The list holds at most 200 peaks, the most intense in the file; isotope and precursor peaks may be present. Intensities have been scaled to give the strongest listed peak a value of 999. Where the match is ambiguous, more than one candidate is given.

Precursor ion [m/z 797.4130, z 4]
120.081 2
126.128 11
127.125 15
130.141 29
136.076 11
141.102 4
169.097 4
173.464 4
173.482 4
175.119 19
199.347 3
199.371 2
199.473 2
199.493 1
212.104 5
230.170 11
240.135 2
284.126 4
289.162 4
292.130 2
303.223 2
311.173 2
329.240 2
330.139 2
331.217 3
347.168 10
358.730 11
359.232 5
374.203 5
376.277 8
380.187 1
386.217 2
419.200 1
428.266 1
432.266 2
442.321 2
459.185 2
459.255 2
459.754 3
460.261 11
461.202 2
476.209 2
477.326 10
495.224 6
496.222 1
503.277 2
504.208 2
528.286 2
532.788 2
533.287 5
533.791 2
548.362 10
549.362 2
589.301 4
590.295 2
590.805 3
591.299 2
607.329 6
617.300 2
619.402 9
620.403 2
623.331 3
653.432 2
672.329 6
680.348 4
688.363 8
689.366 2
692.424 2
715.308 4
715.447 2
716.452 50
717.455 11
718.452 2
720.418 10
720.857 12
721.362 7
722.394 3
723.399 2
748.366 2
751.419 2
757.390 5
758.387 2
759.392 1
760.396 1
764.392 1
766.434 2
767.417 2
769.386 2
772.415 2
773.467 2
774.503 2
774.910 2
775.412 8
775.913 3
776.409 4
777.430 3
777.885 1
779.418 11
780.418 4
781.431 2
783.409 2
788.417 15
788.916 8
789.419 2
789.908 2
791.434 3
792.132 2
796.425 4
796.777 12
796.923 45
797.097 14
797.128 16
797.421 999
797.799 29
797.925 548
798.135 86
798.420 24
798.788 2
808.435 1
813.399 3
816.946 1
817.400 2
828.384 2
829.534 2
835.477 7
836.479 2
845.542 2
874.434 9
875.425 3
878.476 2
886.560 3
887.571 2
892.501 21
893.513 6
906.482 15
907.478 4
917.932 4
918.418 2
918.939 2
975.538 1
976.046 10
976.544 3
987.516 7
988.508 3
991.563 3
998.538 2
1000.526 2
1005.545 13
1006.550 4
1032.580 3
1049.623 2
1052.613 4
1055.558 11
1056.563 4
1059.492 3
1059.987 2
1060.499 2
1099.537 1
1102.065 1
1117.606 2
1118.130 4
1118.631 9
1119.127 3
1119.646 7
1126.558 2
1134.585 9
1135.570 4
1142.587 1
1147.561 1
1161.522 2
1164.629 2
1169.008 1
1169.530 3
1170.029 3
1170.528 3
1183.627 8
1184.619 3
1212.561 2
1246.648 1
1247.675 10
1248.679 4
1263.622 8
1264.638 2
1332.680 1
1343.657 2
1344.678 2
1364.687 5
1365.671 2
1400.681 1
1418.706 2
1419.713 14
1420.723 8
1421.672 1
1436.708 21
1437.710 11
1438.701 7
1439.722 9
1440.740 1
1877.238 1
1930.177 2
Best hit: [TMT6plex]-E[Carbamidomethyl]TYVLYQC[Carbamidomethyl]GTAAPNPADYGLPAATK[TMT6plex]
P(correct): 40%
Other contenders: something unlisted, 60%
Precursor neutral mass: 3185.623 Da
Peak annotations:
716.452,y5
130.141,tag reporter
892.501,b5
127.125,tag reporter
1055.558,b6
717.455,y5+i
230.170,whole tag
126.128,tag reporter
136.076,immonium Y
779.418,b4
358.730,y5^2
548.362,y3
477.326,y2
619.402,y4
1183.627,b7
376.277,y1
893.513,b5+i
495.224,internal PNPAD
359.232,y5^2+i
1056.563,b6+i
284.126,internal PAD
780.418,b4+i
680.348,b3
886.560,y7
504.208,internal PADYG
549.362,y3+i
1049.623,y8
240.135,internal AAP
620.403,y4+i
718.452,y5+2i
751.419,a4
1343.657,b8
887.571,y7+i
829.534,y6
772.415,y13^2
1400.681,b9

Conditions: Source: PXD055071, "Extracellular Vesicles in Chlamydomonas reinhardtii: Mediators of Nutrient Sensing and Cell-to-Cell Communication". Derived from Chlamydomonas reinhardtii. Digested with trypsin. Data were collected with HCD fragmentation on Orbitrap Fusion.